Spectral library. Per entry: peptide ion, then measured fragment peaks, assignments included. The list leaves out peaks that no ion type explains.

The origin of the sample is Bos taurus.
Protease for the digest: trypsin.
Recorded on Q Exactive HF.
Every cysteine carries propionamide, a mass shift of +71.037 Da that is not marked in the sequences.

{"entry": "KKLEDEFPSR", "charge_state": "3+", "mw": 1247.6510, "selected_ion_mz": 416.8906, "data": {"102.055": [247, "immonium E"],"120.081": [734, "immonium F"],"129.102": [405, "b2++"],"175.119": [568, "y1"],"180.106": [335, "y3++"],"262.152": [147, "y2"],"359.204": [1000, "y3"],"506.274": [219, "y4"],"743.393": [153, "b6"]}}
Probability: 99%